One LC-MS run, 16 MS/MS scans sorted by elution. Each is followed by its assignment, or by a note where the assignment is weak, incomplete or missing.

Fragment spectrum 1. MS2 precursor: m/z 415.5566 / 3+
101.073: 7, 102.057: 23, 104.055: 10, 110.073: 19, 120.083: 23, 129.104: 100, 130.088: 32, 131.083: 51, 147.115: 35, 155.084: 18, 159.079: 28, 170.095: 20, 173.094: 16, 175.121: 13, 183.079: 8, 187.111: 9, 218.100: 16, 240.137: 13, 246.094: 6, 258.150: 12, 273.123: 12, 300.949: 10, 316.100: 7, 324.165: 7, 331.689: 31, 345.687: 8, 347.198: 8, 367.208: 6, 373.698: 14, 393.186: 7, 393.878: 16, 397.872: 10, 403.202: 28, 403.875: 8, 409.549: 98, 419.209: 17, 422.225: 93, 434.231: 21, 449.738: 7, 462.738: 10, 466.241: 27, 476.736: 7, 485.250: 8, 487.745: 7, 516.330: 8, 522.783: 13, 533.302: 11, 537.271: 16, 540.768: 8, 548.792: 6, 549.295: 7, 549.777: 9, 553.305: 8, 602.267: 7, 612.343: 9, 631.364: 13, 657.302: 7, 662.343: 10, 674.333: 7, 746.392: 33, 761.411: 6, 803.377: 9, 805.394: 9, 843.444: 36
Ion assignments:
m/z 147.115: y1
m/z 537.271: y4
m/z 674.333: y5
m/z 803.377: y6
m/z 466.241: y7++
m/z 522.783: y8++
m/z 129.104: y1-H2O
m/z 130.088: y1-NH3
m/z 258.150: y2-NH3
m/z 657.302: y5-NH3
m/z 393.186: y6-H2O++
m/z 549.295: y9-H2O++
m/z 183.079: b2-H2O
m/z 553.305: b5-H2O
m/z 345.687: b6-H2O++
m/z 805.394: b7-H2O
m/z 403.202: b7-H2O++
m/z 476.736: b8-H2O++
m/z 540.768: b9-H2O++
m/z 102.057: a1
m/z 173.094: a2
m/z 409.549: parent-H2O+++
m/z 101.073: imm Q
m/z 110.073: imm H
m/z 120.083: imm F
What it could be: {"EAIKEHDFQK": 0.90}
Mass error: +22.7 ppm; Source protein: diphosphomevalonate decarboxylase (mvaD, A0AAW9K9M8)

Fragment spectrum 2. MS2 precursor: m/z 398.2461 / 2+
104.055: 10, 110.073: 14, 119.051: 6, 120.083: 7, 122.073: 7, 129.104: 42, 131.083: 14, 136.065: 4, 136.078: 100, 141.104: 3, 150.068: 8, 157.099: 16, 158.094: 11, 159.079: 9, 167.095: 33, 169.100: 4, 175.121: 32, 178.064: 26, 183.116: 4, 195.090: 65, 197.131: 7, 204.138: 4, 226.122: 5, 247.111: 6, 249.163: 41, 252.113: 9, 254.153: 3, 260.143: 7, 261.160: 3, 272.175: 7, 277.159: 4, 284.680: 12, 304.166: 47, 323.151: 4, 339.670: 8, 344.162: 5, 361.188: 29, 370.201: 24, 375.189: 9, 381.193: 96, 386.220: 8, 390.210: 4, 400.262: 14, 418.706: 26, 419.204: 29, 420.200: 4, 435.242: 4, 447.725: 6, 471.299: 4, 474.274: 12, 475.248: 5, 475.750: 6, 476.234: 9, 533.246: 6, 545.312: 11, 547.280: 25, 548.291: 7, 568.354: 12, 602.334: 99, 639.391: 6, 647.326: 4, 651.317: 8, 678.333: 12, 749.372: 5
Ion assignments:
m/z 204.138: y2
m/z 400.262: y4
m/z 471.299: y5
m/z 568.354: y6
m/z 284.680: y6++
m/z 639.391: y7
m/z 157.099: b2
m/z 129.104: a2
What it could be: {"GVAPAPVGK": 0.90}
Mass error: +15.8 ppm; Source protein: Pitrilysin family protein (RAK27_06500, A0AAW9K7N5)

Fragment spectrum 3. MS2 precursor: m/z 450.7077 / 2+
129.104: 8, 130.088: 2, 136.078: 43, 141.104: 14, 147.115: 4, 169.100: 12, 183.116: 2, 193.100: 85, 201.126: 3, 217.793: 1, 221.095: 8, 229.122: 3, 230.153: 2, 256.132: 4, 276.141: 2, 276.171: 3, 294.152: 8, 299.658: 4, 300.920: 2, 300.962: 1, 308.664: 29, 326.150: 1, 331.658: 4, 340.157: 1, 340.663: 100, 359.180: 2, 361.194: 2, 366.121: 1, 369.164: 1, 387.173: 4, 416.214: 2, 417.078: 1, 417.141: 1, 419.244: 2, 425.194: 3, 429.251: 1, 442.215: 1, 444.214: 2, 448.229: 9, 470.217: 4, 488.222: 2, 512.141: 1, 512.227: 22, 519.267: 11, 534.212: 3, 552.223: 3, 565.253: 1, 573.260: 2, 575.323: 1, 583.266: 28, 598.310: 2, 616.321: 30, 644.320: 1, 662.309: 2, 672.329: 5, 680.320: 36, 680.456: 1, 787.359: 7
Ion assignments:
m/z 147.115: y1
m/z 294.152: y2
m/z 425.194: y3
m/z 512.227: y4
m/z 583.266: y5
m/z 680.320: y6
m/z 340.663: y6++
m/z 221.095: b2
m/z 129.104: y1-H2O
m/z 130.088: y1-NH3
m/z 230.153: y2-CH4SO
m/z 276.141: y2-H2O
m/z 361.194: y3-CH4SO
m/z 448.229: y4-CH4SO
m/z 519.267: y5-CH4SO
m/z 565.253: y5-H2O
m/z 616.321: y6-CH4SO
m/z 662.309: y6-H2O
m/z 308.664: y6-CH4SO++
m/z 331.658: y6-H2O++
m/z 193.100: a2
m/z 141.104: internal PA-CO
m/z 169.100: internal PA
m/z 256.132: internal PAS
m/z 366.121: internal SMM(+15.99)
m/z 387.173: internal PASM
m/z 534.212: internal PASMM(+15.99)
m/z 136.078: imm Y
What it could be: {"GYPASMM(+15.99)K": 0.98}
Mass error: +14.1 ppm

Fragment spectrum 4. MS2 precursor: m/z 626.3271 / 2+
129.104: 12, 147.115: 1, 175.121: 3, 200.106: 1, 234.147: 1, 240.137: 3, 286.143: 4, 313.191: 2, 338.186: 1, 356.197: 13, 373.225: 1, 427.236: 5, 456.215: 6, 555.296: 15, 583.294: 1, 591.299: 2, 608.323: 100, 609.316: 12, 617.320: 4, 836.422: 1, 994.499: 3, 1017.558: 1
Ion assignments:
m/z 147.115: y1
m/z 836.422: y7
m/z 994.499: y9
m/z 240.137: b2-H2O
m/z 456.215: b5-NH3
m/z 617.320: parent-H2O++
What it could be: {"EKGTGVEEQFK": 0.90}
Mass error: +20.2 ppm; Source protein: MBL fold metallo-hydrolase (RAK27_14340, A0AAW9K7U0)

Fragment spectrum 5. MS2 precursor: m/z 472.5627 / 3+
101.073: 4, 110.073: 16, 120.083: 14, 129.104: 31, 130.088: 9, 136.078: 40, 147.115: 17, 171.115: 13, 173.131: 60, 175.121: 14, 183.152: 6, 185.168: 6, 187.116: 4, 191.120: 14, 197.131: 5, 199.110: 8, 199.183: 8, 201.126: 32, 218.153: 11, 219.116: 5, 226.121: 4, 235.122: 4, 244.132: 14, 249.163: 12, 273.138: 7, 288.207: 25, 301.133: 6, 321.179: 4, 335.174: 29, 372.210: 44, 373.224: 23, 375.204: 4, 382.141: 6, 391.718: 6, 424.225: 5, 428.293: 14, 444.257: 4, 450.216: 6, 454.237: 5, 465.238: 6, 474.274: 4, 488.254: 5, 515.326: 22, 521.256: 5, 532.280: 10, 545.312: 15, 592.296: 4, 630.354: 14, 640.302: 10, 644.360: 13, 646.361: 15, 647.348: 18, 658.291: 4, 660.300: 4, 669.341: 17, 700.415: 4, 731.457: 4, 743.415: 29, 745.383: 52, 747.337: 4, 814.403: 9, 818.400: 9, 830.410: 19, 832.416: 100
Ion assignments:
m/z 175.121: y1
m/z 373.224: y3
m/z 187.116: y3++
m/z 488.254: y4
m/z 660.300: y6
m/z 747.337: y7
m/z 669.341: b6
m/z 335.174: b6++
m/z 110.073: imm H
m/z 136.078: imm Y
What it could be: {"YGPHTLSGDDPTR": 0.90}
Mass error: +13.1 ppm

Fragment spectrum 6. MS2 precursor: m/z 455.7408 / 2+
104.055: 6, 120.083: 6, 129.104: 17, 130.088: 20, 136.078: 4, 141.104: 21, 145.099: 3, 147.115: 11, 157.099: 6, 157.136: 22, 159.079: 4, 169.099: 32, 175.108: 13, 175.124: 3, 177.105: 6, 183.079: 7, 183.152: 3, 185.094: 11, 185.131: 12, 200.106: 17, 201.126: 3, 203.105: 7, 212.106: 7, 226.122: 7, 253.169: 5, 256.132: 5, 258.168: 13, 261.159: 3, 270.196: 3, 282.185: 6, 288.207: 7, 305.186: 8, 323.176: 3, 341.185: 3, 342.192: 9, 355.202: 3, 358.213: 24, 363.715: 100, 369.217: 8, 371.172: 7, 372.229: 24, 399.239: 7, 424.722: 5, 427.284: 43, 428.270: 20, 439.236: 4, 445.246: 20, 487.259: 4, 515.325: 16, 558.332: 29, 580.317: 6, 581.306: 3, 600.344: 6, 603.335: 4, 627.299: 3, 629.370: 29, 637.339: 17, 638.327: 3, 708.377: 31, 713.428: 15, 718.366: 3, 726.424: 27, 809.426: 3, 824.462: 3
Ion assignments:
m/z 175.124: y1
m/z 288.207: y2
m/z 580.317: y4
m/z 637.339: y5
m/z 708.377: y6
m/z 809.426: y7
m/z 203.105: b2
m/z 270.196: y2-H2O
m/z 399.239: y3-H2O
m/z 185.094: b2-H2O
m/z 256.132: b3-H2O
m/z 175.108: a2
m/z 136.078: imm Y
What it could be: {"TTAGYELR": 0.90}
Mass error: +12.6 ppm; Source protein: ABC transporter permease (RAK27_09335, A0AAW9JQB1)
Another precursor seems to contribute: LAPAISPNK/2 at m/z 455.78, with y1 147.115, b2 185.131, y2 261.159, b3 282.185, y3 358.213, y4 445.246, y5 558.332, y6 629.370, y7 726.424

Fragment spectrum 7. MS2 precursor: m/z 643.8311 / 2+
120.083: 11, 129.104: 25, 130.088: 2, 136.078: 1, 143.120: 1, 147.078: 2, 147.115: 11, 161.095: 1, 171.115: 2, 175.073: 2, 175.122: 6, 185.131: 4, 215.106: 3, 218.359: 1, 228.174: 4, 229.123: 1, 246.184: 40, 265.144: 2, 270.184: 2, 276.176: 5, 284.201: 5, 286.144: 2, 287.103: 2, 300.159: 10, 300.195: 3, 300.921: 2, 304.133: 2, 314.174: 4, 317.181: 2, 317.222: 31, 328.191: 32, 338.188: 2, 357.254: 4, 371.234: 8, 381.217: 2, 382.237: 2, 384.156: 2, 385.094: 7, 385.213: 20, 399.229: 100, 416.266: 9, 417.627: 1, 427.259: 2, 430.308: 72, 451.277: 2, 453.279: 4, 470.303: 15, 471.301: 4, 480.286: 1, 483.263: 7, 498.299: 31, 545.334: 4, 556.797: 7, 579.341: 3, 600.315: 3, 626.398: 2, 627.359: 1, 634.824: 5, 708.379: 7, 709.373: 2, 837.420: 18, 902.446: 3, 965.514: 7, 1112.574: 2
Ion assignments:
m/z 175.122: y1
m/z 338.188: y2
m/z 451.277: y3
m/z 579.341: y4
m/z 708.379: y5
m/z 837.420: y6
m/z 965.514: y7
m/z 483.263: y7++
m/z 1112.574: y8
m/z 556.797: y8++
m/z 600.315: y9++
m/z 175.073: b2
m/z 304.133: b3-H2O
m/z 147.078: a2
m/z 634.824: parent-H2O++
m/z 120.083: imm F
m/z 136.078: imm Y
What it could be: {"SSFKEEQIYR": 0.90}
Mass error: +13.5 ppm; Source protein: Glucose-6-phosphate 1-dehydrogenase (zwf, A0AAW9JP76)

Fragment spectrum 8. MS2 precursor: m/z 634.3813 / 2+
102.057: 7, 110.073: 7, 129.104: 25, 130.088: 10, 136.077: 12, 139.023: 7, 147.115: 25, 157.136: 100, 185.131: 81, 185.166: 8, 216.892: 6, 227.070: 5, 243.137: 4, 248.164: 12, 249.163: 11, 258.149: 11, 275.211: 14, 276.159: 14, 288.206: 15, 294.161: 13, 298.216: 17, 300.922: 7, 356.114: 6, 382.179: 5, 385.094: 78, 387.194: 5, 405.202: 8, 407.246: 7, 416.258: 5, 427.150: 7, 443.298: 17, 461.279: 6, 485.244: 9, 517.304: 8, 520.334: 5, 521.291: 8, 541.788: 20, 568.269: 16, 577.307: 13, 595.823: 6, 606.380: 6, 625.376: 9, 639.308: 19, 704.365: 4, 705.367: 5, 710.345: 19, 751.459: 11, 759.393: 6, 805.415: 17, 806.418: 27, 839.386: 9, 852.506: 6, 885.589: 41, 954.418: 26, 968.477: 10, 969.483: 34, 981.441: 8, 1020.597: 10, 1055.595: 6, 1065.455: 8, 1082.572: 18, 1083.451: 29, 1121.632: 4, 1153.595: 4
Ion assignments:
m/z 147.115: y1
m/z 248.164: y2
m/z 416.258: y4
m/z 517.304: y5
m/z 1055.595: y10
m/z 751.459: b7
m/z 852.506: b8
m/z 1020.597: b10
m/z 129.104: y1-H2O
m/z 130.088: y1-NH3
m/z 185.166: a2
m/z 625.376: parent-H2O++
What it could be: {"IVGIRPDTPATK": 0.90}
Mass error: +14.6 ppm; Source protein: Topological determinant of cell division (RAK27_08890, A0AAW9K690)
Another precursor seems to contribute: LALYTQDADKK/2 at m/z 633.35, with b2 185.131, y2 275.211, b3 298.216, b4 461.279, y6 704.365, b7 805.415, y8 968.477

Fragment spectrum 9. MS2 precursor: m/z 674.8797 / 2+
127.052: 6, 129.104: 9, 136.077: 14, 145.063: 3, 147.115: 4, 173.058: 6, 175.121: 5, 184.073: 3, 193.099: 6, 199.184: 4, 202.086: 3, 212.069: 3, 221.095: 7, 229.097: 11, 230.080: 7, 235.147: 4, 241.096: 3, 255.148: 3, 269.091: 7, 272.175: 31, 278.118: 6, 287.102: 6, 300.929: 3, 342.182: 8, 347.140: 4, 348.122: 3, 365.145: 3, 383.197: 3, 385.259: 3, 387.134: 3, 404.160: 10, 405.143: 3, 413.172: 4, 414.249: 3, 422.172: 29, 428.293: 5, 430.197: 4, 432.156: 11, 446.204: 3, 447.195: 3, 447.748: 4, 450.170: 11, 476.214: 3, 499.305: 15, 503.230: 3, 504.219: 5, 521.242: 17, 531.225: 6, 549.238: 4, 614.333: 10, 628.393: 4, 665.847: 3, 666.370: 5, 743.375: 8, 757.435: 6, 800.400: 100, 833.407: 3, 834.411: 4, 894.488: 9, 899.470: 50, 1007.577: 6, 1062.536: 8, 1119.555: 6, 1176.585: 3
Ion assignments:
m/z 175.121: y1
m/z 414.249: y4
m/z 628.393: y6
m/z 757.435: y7
m/z 894.488: y8
m/z 447.748: y8++
m/z 1007.577: y9
m/z 229.097: b2
m/z 342.182: b3
m/z 212.069: b2-NH3
m/z 666.370: parent-NH3++
What it could be: {"NNILHETIAPAR": 0.80, "NNILHETIAAPR": 0.10}

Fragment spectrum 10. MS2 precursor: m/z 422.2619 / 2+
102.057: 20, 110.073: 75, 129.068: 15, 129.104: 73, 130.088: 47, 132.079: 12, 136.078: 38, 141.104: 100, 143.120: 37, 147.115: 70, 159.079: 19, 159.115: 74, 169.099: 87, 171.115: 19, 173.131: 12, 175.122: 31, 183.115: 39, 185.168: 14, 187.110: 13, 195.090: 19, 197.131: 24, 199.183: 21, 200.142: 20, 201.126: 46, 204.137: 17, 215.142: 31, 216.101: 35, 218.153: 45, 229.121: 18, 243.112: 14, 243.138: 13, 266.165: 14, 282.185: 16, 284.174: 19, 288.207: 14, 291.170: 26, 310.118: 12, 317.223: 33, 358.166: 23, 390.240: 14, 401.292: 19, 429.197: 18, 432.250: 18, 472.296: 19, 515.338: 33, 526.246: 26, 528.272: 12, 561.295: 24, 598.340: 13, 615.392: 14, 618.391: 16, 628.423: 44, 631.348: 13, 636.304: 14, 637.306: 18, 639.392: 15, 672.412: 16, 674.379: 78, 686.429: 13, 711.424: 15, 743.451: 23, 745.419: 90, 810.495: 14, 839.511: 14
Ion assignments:
m/z 175.122: y1
m/z 288.207: y2
m/z 401.292: y3
m/z 515.338: y4
m/z 628.423: y5
m/z 216.101: b2
What it could be: {"TNLNIIR": 0.90}
Mass error: +14.0 ppm; Source protein: Phosphoribosyltransferase family protein (RAK27_13170, A0AAW9JVH8)

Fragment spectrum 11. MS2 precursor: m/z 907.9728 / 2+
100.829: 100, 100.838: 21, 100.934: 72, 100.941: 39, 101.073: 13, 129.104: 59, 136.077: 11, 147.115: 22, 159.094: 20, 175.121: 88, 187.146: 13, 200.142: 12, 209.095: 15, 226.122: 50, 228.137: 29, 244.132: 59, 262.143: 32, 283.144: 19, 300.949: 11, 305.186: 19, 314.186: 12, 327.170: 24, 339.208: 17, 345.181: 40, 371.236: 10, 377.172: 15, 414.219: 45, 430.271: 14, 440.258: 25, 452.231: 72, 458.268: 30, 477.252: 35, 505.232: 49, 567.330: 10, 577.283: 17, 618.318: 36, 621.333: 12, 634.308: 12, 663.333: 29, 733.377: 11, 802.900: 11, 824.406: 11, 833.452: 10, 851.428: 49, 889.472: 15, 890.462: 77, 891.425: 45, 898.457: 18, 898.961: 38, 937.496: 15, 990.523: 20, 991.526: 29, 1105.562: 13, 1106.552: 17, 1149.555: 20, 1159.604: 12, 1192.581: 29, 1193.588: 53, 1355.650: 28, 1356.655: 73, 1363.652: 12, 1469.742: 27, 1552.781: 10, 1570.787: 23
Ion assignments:
m/z 147.115: y1
m/z 305.186: y3
m/z 1149.555: y10
m/z 1363.652: y12
m/z 802.900: y14++
m/z 851.428: y15++
m/z 339.208: b3
m/z 129.104: y1-H2O
m/z 898.961: parent-H2O++
m/z 101.073: imm Q
What it could be: {"LPQLDVSEEDRLDTGK": 0.90}
Mass error: +13.9 ppm; Source protein: Cupin domain-containing protein (RAK27_04110, A0AAW9JML8)

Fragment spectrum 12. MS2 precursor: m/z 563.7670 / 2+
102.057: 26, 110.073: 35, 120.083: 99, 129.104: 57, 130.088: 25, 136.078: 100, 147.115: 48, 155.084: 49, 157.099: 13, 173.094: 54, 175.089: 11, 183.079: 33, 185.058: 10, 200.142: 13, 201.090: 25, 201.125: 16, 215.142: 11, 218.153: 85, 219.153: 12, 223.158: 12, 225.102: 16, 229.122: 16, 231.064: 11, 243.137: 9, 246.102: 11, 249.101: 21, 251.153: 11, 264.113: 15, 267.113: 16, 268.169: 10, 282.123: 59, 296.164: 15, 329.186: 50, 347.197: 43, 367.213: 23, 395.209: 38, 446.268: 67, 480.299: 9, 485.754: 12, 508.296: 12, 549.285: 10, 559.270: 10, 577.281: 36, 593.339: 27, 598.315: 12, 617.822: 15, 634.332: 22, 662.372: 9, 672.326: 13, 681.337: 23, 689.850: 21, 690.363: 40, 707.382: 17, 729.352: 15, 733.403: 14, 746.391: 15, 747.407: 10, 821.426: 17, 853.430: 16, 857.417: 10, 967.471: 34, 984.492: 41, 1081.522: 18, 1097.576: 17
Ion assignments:
m/z 147.115: y1
m/z 634.332: y5
m/z 733.403: y6
m/z 231.064: b2
m/z 130.088: y1-NH3
m/z 136.078: imm Y
What it could be: {"DDYVDLMQK": 0.90}
Mass error: +16.2 ppm; Source protein: Chromosome partition protein Smc (smc, A0AAW9JV18)

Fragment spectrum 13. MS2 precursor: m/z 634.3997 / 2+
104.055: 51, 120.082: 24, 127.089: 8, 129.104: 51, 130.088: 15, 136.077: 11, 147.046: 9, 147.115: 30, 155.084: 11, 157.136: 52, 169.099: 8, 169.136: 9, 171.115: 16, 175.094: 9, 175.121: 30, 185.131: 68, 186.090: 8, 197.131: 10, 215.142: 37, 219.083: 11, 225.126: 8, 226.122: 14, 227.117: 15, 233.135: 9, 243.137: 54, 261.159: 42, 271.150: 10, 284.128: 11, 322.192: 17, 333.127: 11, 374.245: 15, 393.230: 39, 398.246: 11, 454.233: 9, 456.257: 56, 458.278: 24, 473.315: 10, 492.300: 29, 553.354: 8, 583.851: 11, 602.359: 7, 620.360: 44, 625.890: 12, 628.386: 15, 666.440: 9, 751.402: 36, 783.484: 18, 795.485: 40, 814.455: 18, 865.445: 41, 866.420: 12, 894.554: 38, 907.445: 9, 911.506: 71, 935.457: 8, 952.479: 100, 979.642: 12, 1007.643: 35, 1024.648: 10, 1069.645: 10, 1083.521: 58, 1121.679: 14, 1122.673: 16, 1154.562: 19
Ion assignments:
m/z 147.115: y1
m/z 261.159: y2
m/z 374.245: y3
m/z 473.315: y4
m/z 602.359: y5
m/z 1024.648: y9
m/z 553.354: b5
m/z 666.440: b6
m/z 795.485: b7
m/z 398.246: b7++
m/z 894.554: b8
m/z 1007.643: b9
m/z 1121.679: b10
m/z 129.104: y1-H2O
m/z 130.088: y1-NH3
m/z 227.117: b2-NH3
m/z 979.642: a9
m/z 625.890: parent-NH3++
m/z 1122.673: b10 isotope
What it could be: {"SRPVLLEVLNK": 0.99}
Mass error: +14.9 ppm; Source protein: Sugar-phosphatase (yidA, A0AAW9JXU7)

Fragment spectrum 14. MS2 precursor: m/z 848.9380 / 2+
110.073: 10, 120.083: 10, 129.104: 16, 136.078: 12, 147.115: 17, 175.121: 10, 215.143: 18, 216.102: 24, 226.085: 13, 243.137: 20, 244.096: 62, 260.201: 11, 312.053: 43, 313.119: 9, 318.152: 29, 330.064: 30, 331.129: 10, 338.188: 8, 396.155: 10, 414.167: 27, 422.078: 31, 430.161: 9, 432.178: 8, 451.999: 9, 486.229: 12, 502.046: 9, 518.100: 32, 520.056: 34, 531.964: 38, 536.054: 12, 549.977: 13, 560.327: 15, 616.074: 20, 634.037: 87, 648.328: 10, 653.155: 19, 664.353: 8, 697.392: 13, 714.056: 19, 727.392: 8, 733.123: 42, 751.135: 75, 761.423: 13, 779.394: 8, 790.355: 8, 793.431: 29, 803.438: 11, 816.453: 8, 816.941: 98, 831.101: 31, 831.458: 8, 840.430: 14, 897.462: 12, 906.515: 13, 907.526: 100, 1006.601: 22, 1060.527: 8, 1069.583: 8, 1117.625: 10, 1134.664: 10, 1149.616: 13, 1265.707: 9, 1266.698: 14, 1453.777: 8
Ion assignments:
m/z 147.115: y1
m/z 260.201: y2
m/z 560.327: y4
m/z 697.392: y5
m/z 907.526: y7
m/z 1006.601: y8
m/z 1134.664: y9
m/z 1265.707: y10
m/z 1453.777: y12
m/z 727.392: y12++
m/z 244.096: b2
m/z 331.129: b3
m/z 432.178: b4
m/z 790.355: b7
m/z 129.104: y1-H2O
m/z 793.431: y6-NH3
m/z 1117.625: y9-NH3
m/z 226.085: b2-H2O
m/z 313.119: b3-H2O
m/z 414.167: b4-H2O
m/z 216.102: a2
m/z 840.430: parent-NH3++
m/z 761.423: internal PLHNWL
m/z 110.073: imm H
What it could be: {"NESTMQVPLHNWLK": 0.99}
Mass error: +12.5 ppm; Source protein: DnaD domain-containing protein (RAK27_17670, A0AAW9JXY4)

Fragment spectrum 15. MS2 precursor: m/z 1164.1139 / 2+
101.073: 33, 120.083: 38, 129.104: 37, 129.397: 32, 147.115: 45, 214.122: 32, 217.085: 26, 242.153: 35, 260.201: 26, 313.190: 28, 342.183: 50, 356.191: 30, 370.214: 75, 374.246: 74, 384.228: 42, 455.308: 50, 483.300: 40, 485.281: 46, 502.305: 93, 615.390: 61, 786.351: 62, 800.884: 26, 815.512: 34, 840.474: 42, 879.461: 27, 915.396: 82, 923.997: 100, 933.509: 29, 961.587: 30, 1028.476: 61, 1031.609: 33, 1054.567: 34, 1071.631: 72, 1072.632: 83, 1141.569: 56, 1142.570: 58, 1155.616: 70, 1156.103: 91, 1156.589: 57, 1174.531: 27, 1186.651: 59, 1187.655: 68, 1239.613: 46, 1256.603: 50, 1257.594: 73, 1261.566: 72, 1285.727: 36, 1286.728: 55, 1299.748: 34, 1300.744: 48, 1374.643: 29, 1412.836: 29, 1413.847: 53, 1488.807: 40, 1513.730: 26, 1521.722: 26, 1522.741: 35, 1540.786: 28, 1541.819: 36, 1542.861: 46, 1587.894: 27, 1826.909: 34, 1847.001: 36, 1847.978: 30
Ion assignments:
m/z 147.115: y1
m/z 260.201: y2
m/z 374.246: y3
m/z 502.305: y4
m/z 615.390: y5
m/z 815.512: y7
m/z 1071.631: y10
m/z 1186.651: y11
m/z 1299.748: y12
m/z 1412.836: y13
m/z 786.351: b7
m/z 915.396: b8
m/z 1028.476: b9
m/z 1141.569: b10
m/z 1256.603: b11
m/z 129.104: y1-H2O
m/z 485.281: y4-NH3
m/z 1847.001: y17-H2O
m/z 1847.978: y17-NH3
m/z 923.997: y17-H2O++
m/z 1155.616: parent-NH3++
m/z 101.073: imm Q
m/z 1072.632: y10 isotope
m/z 1142.570: b10 isotope
m/z 1187.655: y11 isotope
m/z 1300.744: y12 isotope
What it could be: {"GYLEEGHELIDGAQSLIQNLK": 0.99}
Mass error: +14.1 ppm; Source protein: YjjG family noncanonical pyrimidine nucleotidase (RAK27_01575, A0AAW9JPT9)

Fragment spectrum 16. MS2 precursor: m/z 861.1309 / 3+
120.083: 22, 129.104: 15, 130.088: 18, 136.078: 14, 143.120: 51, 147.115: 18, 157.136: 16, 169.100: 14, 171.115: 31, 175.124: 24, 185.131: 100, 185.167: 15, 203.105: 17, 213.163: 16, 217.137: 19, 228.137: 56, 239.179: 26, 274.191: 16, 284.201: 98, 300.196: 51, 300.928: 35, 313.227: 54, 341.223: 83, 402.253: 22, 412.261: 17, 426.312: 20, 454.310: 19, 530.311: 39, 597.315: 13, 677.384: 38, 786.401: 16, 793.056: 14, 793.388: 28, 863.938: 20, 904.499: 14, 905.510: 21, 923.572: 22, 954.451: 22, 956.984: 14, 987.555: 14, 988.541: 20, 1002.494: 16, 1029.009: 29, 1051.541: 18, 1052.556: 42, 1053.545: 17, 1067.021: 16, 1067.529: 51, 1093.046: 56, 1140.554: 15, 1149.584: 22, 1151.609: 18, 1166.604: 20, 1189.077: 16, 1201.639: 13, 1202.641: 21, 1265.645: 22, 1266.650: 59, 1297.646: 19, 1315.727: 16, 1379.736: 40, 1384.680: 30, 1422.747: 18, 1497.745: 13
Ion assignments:
m/z 175.124: y1
m/z 274.191: y2
m/z 597.315: y5
m/z 954.451: y8
m/z 1067.529: y9
m/z 1166.604: y10
m/z 1297.646: y11
m/z 1384.680: y12
m/z 863.938: y16++
m/z 956.984: y17++
m/z 1029.009: y19++
m/z 1093.046: y21++
m/z 1149.584: y22++
m/z 185.131: b2
m/z 284.201: b3
m/z 454.310: b5
m/z 157.136: a2
m/z 426.312: a5
m/z 341.223: internal AVLG
What it could be: {"IAVLGAGSWGTALSMVLNENGHEVR": 0.90}
Mass error: +22.8 ppm; Source protein: Glycerol-3-phosphate dehydrogenase [NAD(P)+] (gpsA, A0AAW9K1S8)

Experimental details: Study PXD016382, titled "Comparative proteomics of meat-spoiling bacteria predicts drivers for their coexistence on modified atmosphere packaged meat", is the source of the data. Sample conditions: material: bacterial cells; medium: meat simulation medium; time: exponential growth phase. Digest: trypsin. Mass spectrometer: Q Exactive HF-X. Fragmentation method: HCD.